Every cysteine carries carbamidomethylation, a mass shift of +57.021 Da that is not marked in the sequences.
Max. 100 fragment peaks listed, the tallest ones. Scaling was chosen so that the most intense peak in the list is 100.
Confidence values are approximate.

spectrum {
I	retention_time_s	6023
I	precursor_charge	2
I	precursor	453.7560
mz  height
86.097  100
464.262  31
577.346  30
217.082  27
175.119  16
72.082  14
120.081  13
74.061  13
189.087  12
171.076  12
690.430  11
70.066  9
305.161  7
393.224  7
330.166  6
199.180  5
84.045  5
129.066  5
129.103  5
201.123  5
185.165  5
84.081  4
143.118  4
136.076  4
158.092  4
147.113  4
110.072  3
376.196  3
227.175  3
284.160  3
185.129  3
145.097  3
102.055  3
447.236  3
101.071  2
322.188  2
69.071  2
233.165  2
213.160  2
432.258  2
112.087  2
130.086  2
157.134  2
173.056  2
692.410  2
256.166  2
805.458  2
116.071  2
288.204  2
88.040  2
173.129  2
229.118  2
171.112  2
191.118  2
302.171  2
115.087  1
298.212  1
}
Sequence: TVEAFIAR - high
Elemental formula: C41H67N11O12
Mass error: +0.4 ppm
Cleavages seen: 4 of 7
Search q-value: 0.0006
Fragment matches: 175.119 = y1 | 577.346 = y5 | 805.458 = y7 | 201.123 = b2 | 330.166 = b3 | 158.092 = y1-NH3 | 74.061 = a1 | 173.129 = a2 | 302.171 = a3 | 157.134 = int. IA-CO | 185.129 = int. IA | 229.118 = int. VE | 72.082 = Imm-V | 84.045 = Imm-E-H2O | 86.097 = Imm-L/I | 102.055 = Imm-E | 112.087 = Imm-R-NH3 | 120.081 = Imm-F

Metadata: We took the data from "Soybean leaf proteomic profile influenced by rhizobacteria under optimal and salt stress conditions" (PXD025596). Sampled organism(s): Glycine max. Digestion protease: trypsin. Source instrument: Q Exactive HF.